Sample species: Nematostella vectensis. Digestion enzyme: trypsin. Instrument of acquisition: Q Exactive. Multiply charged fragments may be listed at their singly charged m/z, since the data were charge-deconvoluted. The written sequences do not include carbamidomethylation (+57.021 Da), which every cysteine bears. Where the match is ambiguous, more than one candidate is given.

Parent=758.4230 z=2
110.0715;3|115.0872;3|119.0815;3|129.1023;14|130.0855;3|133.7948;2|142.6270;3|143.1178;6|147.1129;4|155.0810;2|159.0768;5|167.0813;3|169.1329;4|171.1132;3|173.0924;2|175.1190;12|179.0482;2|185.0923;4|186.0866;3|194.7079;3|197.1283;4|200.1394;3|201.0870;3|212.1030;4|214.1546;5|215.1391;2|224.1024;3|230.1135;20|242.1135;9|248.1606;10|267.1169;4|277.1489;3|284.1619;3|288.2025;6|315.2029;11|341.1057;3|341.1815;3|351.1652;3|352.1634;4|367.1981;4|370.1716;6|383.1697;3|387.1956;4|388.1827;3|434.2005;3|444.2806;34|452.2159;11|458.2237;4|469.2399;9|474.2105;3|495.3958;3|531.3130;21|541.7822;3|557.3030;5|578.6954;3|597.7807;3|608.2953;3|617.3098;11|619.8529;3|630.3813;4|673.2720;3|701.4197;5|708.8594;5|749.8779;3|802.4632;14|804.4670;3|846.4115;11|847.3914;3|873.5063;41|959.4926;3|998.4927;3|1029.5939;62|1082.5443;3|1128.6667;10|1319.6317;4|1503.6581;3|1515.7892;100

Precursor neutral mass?
1514.831 Da. Working: subtract the proton mass 1.00728 from the m/z, then multiply by 2.

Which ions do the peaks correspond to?
147.1129: y1+ +K; 248.1606: y2+ +T; 444.2806: y4+ +PV; 531.3130: y5+ +S; 630.3813: y6+ +V; 701.4197: y7+ +A; 802.4632: y8+ +T; 873.5063: y9+ +A; 1029.5939: y11+ +GV; 1128.6667: y12+ +V; 159.0768: b2+ +GT; 388.1827: b4+ +TQ; 129.1023: y1-H2O+; 130.0855: y1-NH3+; 619.8529: y13-H2O++; 242.1135: b3-H2O+; 370.1716: b4-H2O+; 469.2399: b5-H2O+; 284.1619: internal-VSP

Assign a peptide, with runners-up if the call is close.
GTTQVGVATAVSPVTK 0.99

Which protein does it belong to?
SCP domain-containing protein (NEMVEDRAFT_v1g79411, A7RF72), residues 113 to 128.

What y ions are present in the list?
y1, y2, y4, y5, y6, y7, y8, y9, y11 and y12.

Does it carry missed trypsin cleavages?
No site was missed.